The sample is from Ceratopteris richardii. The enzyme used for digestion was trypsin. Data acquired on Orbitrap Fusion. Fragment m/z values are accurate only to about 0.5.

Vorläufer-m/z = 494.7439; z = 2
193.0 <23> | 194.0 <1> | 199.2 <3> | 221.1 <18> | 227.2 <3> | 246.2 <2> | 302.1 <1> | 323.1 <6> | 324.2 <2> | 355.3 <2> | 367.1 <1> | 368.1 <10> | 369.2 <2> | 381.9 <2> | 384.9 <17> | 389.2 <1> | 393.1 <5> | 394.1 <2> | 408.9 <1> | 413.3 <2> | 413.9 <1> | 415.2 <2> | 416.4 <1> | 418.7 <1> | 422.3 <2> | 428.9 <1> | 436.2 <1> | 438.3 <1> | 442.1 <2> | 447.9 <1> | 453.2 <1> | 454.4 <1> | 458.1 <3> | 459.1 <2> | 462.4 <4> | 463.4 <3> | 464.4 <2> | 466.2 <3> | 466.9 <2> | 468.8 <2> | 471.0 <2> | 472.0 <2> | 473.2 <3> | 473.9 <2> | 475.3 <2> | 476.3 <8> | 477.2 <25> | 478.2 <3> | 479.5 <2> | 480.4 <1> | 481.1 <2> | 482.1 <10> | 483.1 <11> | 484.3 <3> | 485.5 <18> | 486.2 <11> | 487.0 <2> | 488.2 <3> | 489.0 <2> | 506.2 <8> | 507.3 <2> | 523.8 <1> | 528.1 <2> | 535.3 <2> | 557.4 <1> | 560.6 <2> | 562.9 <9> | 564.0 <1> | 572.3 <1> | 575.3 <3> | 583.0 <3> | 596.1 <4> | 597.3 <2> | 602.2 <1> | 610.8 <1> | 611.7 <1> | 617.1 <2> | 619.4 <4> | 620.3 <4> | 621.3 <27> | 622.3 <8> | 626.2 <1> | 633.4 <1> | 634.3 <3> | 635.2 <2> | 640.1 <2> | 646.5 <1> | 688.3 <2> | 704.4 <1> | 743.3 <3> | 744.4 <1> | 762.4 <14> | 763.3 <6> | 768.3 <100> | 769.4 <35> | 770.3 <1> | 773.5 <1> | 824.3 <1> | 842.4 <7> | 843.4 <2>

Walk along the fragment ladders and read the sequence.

The precursor at m/z 494.7439, charge 2+, has a neutral mass of 987.473 Da.

Reading from the C-terminal end, the y series starts at water plus a proton (19.018):
y(n) 393.1: +374.1 = residues left unassigned
y(n) 506.2: +113.1 = L/I
y(n) 621.3: +115.1 = D
y(n) 768.3: +147.0 = F
Remainder from the last y ion to MH+: 220.2 = a gap (could be G + Y, in either order)

b ions in order from the N-terminus, measured from a proton (1.007):
b2 221.1: +220.1 = a gap (could be G + Y, in either order)
b3 368.1: +147.0 = F
b4 483.1: +115.0 = D
b5 596.1: +113.0 = L/I
b6 743.3: +147.2 = a gap consistent with F, or M(+15.99)
b7 842.4: +99.1 = V
From the last b ion up to MH+ less water: 128.1 = K/Q

These steps get as far as {220.1}FDL{147.2}V(K/Q), leaving the gaps open. Leu and Ile weigh the same, so both are written L.

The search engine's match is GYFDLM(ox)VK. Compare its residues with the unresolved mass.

Gap 220.1 -> GY (220.085)
Gap 147.2 -> M(ox) (147.035)
The peptide's calculated mass is 987.474 Da.

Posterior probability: 0.99
Peak identities:
- 768.3: y_6
- 769.4: y_6 M+1
- 621.3: y_5
- 193.0: a_2
- 221.1: b_2
- 485.5: prec-18(2+)
- 384.9: y_6(2+)
- 483.1: b_4
- 368.1: b_3
- 622.3: y_5 M+1
- 506.2: y_4
- 842.4: b_7
- 393.1: y_3
- 596.1: b_5
- 484.3: b_4 M+1
- 743.3: b_6
- 843.4: b_7 M+1
- 507.3: y_4 M+1
- 394.1: y_3 M+1
- 369.2: b_3 M+1
- 744.4: b_6 M+1